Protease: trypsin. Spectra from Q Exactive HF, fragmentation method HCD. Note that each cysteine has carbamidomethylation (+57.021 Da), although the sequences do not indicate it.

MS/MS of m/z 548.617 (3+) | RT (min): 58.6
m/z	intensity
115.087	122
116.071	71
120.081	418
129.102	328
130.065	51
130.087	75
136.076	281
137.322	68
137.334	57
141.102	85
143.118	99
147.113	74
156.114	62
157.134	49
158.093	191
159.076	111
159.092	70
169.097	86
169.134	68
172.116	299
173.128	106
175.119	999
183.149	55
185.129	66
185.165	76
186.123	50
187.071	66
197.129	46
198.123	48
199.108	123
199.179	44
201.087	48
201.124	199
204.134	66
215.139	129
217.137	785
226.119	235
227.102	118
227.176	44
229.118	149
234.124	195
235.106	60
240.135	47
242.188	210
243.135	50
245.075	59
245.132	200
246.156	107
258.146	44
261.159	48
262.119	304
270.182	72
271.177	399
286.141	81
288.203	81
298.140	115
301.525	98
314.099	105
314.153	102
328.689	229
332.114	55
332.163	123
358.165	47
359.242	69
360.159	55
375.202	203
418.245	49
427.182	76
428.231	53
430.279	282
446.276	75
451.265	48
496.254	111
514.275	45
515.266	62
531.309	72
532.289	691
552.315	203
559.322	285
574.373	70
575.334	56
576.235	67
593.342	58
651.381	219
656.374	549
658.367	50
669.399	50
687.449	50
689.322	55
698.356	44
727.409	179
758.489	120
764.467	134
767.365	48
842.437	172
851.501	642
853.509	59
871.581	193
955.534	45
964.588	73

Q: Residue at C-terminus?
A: R, that is, arginine.

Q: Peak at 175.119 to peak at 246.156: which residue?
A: A difference of 71.037 is observed; it matches alanine (A), residue mass 71.037.

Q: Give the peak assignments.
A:
158.09 y1-NH3
175.12 y1
217.14 a2
245.13 b2
246.16 y2
298.14 internal APE
328.69 y6 2+
332.16 a3
359.24 y3
360.16 b3
430.28 y4
559.32 y5
576.24 b5
656.37 y6
689.32 b6
727.41 y7
842.44 y8
955.53 y9

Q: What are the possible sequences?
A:
1. MLDESLLDAPEALAR, 99%
Probable second peptide in the scan: MLSLVTYLR [z=2] - y2 288.20, y3 451.27, y4 552.32, y5 651.38, y6 764.47, y7 851.50, y8 964.59